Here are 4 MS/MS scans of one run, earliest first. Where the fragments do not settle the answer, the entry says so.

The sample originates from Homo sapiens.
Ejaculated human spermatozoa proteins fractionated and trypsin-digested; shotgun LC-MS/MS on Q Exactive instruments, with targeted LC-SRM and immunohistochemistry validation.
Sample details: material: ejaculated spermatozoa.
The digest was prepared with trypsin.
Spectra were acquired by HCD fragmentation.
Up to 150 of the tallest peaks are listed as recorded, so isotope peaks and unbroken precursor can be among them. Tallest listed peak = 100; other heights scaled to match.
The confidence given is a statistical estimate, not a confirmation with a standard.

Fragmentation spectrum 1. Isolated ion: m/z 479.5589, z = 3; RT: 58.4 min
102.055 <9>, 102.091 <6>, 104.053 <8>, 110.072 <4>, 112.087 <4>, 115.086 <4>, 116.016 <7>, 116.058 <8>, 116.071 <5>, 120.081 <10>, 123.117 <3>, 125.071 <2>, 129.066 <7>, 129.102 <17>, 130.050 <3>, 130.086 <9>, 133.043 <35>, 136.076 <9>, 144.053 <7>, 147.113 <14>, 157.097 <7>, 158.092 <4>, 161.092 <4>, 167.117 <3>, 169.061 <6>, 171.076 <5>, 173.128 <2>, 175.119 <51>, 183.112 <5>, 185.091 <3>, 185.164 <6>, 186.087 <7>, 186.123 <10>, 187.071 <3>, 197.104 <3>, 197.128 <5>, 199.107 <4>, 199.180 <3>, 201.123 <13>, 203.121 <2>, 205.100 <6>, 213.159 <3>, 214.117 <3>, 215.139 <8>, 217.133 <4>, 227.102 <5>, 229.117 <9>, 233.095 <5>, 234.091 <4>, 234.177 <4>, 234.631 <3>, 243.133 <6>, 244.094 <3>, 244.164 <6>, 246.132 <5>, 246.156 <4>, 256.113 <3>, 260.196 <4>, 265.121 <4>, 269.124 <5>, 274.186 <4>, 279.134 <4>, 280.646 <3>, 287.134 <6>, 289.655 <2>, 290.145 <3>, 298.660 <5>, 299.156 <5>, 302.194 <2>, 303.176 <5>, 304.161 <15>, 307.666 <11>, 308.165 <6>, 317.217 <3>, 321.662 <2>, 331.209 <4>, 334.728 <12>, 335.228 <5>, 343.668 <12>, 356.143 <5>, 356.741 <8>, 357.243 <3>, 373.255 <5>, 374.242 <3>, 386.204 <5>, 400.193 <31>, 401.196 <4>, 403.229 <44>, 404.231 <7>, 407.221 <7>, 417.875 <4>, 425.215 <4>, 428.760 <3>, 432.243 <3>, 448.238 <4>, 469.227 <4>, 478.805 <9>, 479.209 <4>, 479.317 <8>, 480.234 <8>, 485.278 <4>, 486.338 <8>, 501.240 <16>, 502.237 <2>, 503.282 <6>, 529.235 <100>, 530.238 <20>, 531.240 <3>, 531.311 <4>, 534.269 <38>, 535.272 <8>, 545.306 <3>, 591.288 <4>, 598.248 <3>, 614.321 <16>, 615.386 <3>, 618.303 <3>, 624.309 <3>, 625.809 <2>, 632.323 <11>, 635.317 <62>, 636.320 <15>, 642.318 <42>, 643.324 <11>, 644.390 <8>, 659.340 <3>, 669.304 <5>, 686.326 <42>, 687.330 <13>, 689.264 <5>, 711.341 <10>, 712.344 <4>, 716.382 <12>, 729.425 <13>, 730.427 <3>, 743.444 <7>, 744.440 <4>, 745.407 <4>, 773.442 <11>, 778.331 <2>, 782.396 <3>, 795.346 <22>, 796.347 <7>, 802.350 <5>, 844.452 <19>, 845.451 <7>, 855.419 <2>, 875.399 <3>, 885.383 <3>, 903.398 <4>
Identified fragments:
- 175.12: y1 +R
- 304.16: y2 +E
- 403.23: y3 +V
- 534.27: y4 +M
- 635.32: y5 +T
- 795.35: y6 +C[+57.0215]
- 400.19: b4
- 529.24: b5 +E
- 265.12: b5++
- 642.32: b6 +L
- 321.66: b6++
- 802.35: b7 +C[+57.0215]
- 903.40: b8 +T
- 158.09: y1-NH3
- 287.13: y2-NH3
- 386.20: y3-NH3
- 197.10: b2-NH3
- 256.11: b5-H2O++
- 624.31: b6-H2O
- 885.38: b8-H2O
- 501.24: a5
- 614.32: a6
- 875.40: a8
- 187.07: internal AD
- 201.12: internal VE-CO
- 205.10: internal TM-CO
- 215.14: internal EL-CO
- 229.12: internal VE
- 233.10: internal TM
- 243.13: internal EL
- 102.06: imm(E)
- 104.05: imm(M)
- 112.09: imm(R-NH3)
- 133.04: imm(C(cam))
- 401.20: b4 isotope
- 404.23: y3 isotope
- 530.24: b5 isotope
- 531.24: b5 2nd isotope
- 535.27: y4 isotope
- 636.32: y5 isotope
- 643.32: b6 isotope
- 796.35: y6 isotope
Ranking:
1) GRADELC[+57.0215]TMVER | 99%

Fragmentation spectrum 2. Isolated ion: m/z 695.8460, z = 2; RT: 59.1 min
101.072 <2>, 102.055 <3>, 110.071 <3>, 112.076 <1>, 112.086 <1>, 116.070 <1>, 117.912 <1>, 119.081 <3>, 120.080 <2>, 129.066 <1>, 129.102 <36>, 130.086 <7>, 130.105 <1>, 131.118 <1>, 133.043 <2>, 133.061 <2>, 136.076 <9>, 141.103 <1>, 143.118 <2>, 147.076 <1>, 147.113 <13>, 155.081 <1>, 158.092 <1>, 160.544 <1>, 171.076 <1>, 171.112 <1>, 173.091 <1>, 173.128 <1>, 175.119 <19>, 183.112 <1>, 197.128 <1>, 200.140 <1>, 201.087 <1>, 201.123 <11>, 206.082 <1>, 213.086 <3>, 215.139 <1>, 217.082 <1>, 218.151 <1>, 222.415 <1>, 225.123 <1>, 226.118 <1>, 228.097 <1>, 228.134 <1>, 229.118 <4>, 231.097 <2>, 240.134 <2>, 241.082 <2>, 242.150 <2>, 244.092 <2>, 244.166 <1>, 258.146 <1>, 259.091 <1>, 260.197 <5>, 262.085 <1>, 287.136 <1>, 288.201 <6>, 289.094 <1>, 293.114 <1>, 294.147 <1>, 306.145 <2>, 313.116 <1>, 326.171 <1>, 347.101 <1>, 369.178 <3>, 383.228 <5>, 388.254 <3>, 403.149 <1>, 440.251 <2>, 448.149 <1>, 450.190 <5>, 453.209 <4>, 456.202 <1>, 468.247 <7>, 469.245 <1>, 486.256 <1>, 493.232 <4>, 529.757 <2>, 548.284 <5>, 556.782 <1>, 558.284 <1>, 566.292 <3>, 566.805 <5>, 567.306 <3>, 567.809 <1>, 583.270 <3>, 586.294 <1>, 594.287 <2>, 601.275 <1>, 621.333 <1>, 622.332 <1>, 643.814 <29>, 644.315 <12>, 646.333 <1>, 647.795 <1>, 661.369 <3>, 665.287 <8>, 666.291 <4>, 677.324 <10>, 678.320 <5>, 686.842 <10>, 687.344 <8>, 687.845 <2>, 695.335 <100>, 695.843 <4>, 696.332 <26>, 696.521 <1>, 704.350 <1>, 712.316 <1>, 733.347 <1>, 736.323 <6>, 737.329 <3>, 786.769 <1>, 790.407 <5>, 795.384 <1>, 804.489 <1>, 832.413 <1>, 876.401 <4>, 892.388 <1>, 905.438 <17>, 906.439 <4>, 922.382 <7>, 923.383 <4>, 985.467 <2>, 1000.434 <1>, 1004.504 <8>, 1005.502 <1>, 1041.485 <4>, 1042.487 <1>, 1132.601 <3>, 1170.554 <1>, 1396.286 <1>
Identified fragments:
- 147.11: y1 +K
- 260.20: y2 +L
- 388.25: y4 +GA
- 548.28: y5 +C[+57.0215]
- 661.37: y6 +L
- 790.41: y7 +E
- 905.44: y8 +D
- 1004.50: y9 +V
- 1132.60: y10 +K
- 566.81: y10++
- 259.09: b2 +EE
- 486.26: b4 +KV
- 129.10: y1-H2O
- 130.09: y1-NH3
- 241.08: b2-H2O
- 369.18: b3-H2O
- 468.25: b4-H2O
- 583.27: b5-H2O
- 712.32: b6-H2O
- 102.06: a1
- 231.10: a2
- 686.84: parent-H2O++
- 695.84: parent++
- 242.15: internal GAL
- 289.09: internal C[+57.0215]GA
- 133.04: imm(C(cam))
- 130.11: y1-H2O isotope
- 567.31: y10++ isotope
- 567.81: y10++ 2nd isotope
- 687.34: parent-H2O++ isotope
- 687.85: parent-H2O++ 2nd isotope
- 906.44: y8 isotope
- 1005.50: y9 isotope
Ranking:
1) EEKVDELC[+57.0215]GALK | 99%

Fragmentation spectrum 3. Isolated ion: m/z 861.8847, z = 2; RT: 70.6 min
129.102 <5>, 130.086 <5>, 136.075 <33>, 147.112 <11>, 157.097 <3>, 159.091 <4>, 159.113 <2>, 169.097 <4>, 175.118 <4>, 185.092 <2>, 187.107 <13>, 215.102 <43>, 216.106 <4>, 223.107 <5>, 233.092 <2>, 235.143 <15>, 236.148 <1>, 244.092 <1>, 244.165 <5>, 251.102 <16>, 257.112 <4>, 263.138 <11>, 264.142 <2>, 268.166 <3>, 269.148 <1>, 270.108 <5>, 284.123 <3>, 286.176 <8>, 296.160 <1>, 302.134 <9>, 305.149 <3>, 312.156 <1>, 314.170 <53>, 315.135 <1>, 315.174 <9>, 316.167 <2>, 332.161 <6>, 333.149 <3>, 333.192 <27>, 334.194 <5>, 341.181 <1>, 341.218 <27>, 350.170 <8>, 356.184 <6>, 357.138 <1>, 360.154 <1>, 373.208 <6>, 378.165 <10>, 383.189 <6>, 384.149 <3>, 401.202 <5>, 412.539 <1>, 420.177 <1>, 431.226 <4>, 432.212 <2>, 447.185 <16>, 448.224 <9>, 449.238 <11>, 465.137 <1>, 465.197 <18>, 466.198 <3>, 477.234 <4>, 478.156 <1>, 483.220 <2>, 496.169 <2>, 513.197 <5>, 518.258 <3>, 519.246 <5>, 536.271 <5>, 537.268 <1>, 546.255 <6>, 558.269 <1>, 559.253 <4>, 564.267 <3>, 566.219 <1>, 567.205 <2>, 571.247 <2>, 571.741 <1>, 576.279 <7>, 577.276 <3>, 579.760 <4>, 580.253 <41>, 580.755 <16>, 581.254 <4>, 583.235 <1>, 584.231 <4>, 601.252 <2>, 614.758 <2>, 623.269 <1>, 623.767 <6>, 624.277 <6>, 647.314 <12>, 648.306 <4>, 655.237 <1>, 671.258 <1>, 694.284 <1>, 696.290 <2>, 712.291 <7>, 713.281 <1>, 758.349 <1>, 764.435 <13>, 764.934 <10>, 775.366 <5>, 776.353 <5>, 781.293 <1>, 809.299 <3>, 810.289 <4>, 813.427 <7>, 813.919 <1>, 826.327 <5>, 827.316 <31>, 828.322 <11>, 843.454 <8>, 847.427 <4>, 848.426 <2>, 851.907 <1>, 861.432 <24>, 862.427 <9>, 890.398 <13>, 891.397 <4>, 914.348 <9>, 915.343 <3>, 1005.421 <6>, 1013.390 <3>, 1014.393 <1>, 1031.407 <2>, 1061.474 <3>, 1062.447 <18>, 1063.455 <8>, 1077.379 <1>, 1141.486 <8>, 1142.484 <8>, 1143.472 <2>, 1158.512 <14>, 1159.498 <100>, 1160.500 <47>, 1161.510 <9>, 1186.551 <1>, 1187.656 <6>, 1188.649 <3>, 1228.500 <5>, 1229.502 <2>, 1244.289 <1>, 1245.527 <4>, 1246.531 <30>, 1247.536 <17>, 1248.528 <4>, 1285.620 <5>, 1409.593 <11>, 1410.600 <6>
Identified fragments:
- 147.11: y1 +K
- 333.19: y2 +W
- 576.28: y4 +QD
- 647.31: y5 +A
- 775.37: y6 +Q
- 890.40: y7 +N[+0.9840]
- 1005.42: y8 +D
- 1062.45: y9 +G
- 1159.50: y10 +P
- 580.25: y10++
- 1246.53: y11 +S
- 623.77: y11++
- 1409.59: y12 +Y
- 215.10: b2 +VD
- 314.17: b3 +V
- 477.23: b4 +Y
- 564.27: b5 +S
- 129.10: y1-H2O
- 130.09: y1-NH3
- 316.17: y2-NH3
- 558.27: y4-H2O
- 559.25: y4-NH3
- 758.35: y6-NH3
- 1141.49: y10-H2O
- 571.25: y10-H2O++
- 614.76: y11-H2O++
- 696.29: y12-H2O++
- 296.16: b3-H2O
- 546.26: b5-H2O
- 187.11: a2
- 286.18: a3
- 449.24: a4
- 536.27: a5
- 157.10: internal SP-CO
- 185.09: internal SP
- 223.11: internal YS-CO
- 233.09: internal YS-H2O
- 235.14: internal VY-CO
- 244.09: internal N[+0.9840]Q
- 251.10: internal YS
- 263.14: internal VY
- 270.11: internal PGD
- 332.16: internal VYS-H2O
- 350.17: internal VYS
- 357.14: internal SPGD
- 378.17: internal DVY
- 465.20: internal DVYS
- 513.20: internal PGDN[+0.9840]Q
- 584.23: internal PGDN[+0.9840]QA
- 136.08: imm(Y)
- 159.09: imm(W)
- 216.11: b2 isotope
- 236.15: internal VY-CO isotope
- 264.14: internal VY isotope
- 315.17: b3 isotope
- 334.19: y2 isotope
- 466.20: internal DVYS isotope
- 580.76: y10++ isotope
- 581.25: y10++ 2nd isotope
- 891.40: y7 isotope
- 1063.46: y9 isotope
- 1142.48: y10-H2O isotope
- 1160.50: y10 isotope
- 1161.51: y10 2nd isotope
- 1247.54: y11 isotope
- 1410.60: y12 isotope
Ranking:
1) VDVYSPGDN[+0.9840]QAQDWK | 55%
2) VDVYSPGDNQ[+0.9840]AQDWK | 45%
Too few site-determining ions to place the modification firmly.

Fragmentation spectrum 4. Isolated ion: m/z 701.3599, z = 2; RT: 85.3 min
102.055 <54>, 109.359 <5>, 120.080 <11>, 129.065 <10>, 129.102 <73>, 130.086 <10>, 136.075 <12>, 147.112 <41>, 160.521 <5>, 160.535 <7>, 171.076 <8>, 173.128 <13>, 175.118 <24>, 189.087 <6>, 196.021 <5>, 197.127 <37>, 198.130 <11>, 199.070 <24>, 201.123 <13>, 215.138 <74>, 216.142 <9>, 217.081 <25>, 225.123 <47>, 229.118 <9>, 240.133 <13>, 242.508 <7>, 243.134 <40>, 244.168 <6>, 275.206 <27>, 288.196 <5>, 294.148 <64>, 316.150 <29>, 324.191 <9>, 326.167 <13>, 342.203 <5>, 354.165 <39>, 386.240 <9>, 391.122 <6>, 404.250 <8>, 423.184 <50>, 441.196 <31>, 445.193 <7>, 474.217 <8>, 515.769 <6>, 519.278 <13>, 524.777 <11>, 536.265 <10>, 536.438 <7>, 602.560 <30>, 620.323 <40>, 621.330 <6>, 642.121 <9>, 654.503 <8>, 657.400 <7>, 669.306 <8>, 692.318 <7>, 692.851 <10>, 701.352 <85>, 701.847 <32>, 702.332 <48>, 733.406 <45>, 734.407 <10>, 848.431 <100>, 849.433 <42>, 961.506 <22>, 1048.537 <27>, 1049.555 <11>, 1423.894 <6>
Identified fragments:
- 147.11: y1 +K
- 275.21: y2 +K
- 404.25: y3 +E
- 519.28: y4 +D
- 620.32: y5 +T
- 733.41: y6 +L
- 848.43: y7 +D
- 524.78: y9++ +SL
- 225.12: b2 +[-17.0265]-QL
- 354.17: b3 +E
- 441.20: b4 +S
- 669.31: b6 +LD
- 129.10: y1-H2O
- 130.09: y1-NH3
- 386.24: y3-H2O
- 515.77: y9-H2O++
- 423.18: b4-H2O
- 536.27: b5-H2O
- 197.13: a2
- 326.17: a3
- 701.35: parent++
- 173.13: internal SL-CO
- 189.09: internal ES-CO
- 199.07: internal ES-H2O
- 201.12: internal SL
- 215.14: internal LT
- 217.08: internal ES
- 229.12: internal LD
- 243.13: internal LE
- 316.15: internal SLD
- 342.20: internal LDL
- 445.19: internal ESLD
- 474.22: internal TDEK
- 102.06: imm(E)
- 198.13: a2 isotope
- 216.14: internal LT isotope
- 621.33: y5 isotope
- 734.41: y6 isotope
- 849.43: y7 isotope
Ranking:
1) [-17.0265]-QLESLDLTDEKK | 99%